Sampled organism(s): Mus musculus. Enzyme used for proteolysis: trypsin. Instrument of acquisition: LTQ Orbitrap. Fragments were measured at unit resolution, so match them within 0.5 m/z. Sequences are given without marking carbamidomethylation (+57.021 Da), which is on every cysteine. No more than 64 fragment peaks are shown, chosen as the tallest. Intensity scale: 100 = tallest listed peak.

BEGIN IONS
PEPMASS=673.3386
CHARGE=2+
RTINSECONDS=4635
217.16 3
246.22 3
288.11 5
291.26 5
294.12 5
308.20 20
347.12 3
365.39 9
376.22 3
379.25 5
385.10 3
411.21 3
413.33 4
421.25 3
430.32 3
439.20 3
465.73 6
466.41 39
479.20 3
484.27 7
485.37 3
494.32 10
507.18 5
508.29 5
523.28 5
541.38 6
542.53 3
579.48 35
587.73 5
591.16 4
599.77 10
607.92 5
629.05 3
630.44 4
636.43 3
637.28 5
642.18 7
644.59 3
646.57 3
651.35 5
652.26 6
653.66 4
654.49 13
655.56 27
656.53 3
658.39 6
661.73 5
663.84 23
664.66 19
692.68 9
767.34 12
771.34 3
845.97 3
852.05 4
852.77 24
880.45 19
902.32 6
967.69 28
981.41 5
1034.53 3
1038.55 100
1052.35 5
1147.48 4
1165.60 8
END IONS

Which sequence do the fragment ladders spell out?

The precursor is at m/z 673.3386, its charge is 2+, and its neutral mass is 1344.663 Da.

y ladder from the C-terminus, baseline water + proton = 19.018:
y(n) 365.39: +346.37 = possibly C(+57.02) + W
y(n) 466.41: +101.02 = T
y(n) 579.48: +113.07 = L/I
y(n) 692.68: +113.20 = L/I
y(n) 852.77: +160.09 = C(+57.02)
y(n) 967.69: +114.92 = D
y(n) 1038.55: +70.86 = A
Whole peptide (MH+) minus the last y ion: 307.12 = possibly C(+57.02) + F, or C(+57.02) + M(+15.99)

b ions in order from the N-terminus, measured from a proton (1.007):
b2 308.20: +307.19 = possibly C(+57.02) + F, or C(+57.02) + M(+15.99)
b3 379.25: +71.05 = A
b4 494.32: +115.07 = D
b6 767.34: +273.02 = possibly C(+57.02) + L/I, or S + W
b7 880.45: +113.11 = L/I
b(n) 1165.60: +285.15 = possibly E + R, or V + W
What remains between the final b ion and the whole peptide (MH+, less water)? 162.06 = a stretch of undetermined residues

Between the cleavages of b 1165.60 and y 365.39, by the precursor mass: 184.31 = possibly A + L/I, or P + S

These steps get as far as <gap 307.19>ADCLLT<gap 184.31><gap 162.06>, leaving the gaps open. Each L may be isoleucine.

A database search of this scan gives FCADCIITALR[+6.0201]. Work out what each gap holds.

Gap 307.19 -> FC[+57.0215] (307.099)
Gap 184.31 -> AL (184.121)
Gap 162.06 -> R[+6.0201] (162.121)
Whole peptide: calculated 1344.663 Da, measured 1344.663.

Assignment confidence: secure
Assigned peaks: 308.20: b2, 365.39: y3, 379.25: b3, 466.41: y4, 494.32: b4, 579.48: y5, 599.77: y10^2, 692.68: y6, 767.34: b6, 852.77: y7, 880.45: b7, 967.69: y8, 1034.53: b9-H2O, 1038.55: y9, 1165.60: b10